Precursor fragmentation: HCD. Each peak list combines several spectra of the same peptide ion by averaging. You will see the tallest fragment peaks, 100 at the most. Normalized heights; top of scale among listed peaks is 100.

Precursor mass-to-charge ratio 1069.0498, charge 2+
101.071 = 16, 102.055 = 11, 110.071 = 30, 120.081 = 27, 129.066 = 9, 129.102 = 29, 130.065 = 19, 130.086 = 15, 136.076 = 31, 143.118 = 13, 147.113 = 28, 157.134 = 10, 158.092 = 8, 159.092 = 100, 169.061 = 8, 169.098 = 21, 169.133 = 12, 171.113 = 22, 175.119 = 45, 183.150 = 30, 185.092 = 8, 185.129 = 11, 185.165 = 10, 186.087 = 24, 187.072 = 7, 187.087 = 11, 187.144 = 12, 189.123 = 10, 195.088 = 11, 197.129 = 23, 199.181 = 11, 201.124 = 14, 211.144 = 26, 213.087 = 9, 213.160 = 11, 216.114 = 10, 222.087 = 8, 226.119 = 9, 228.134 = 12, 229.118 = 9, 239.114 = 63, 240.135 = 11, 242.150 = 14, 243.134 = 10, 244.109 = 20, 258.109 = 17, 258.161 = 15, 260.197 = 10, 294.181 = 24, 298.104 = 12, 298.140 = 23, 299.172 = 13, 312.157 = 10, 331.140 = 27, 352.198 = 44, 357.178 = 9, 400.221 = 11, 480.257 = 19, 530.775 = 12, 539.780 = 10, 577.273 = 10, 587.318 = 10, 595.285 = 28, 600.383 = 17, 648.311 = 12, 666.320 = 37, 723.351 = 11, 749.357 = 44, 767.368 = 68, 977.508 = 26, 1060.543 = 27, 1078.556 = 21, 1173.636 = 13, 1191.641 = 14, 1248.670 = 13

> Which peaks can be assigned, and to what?
189.123: y2+ +VA; 239.114: b2+ +TH; 352.198: b3+ +L; 480.257: b4+ +Q; 595.285: b5+ +D; 666.320: b6+ +A; 767.368: b7+ +T; 977.508: b9+ +PL; 1078.556: b10+ +T; 539.780: b10++; 1191.641: b11+ +L; 1248.670: b12+ +G; 171.113: y2-H2O+; 577.273: b5-H2O+; 648.311: b6-H2O+; 749.357: b7-H2O+; 530.775: b10-H2O++; 1173.636: b11-H2O+; 587.318: b11-H2O++; 1060.543: precursor-NH3++; 158.092: internal-GQ-CO; 183.150: internal-PL-CO; 186.087: internal-GQ; 187.072: internal-DA; 201.124: internal-IS; 211.144: internal-PL; 216.114: internal-GW-CO; 242.150: internal-LQ; 243.134: internal-EI; 244.109: internal-GW; 258.109: internal-QE; 299.172: internal-LGQ; 331.140: internal-SGW; 357.178: internal-LQD; 400.221: internal-TLGQ; 101.071: Imm-Q; 102.055: Imm-E; 110.071: Imm-H; 159.092: Imm-W

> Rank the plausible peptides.
THLQDATPLTLGQEISGWVA (0.99)

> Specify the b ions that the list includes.
b2, b3, b4, b5, b6, b7, b9, b10, b11 and b12.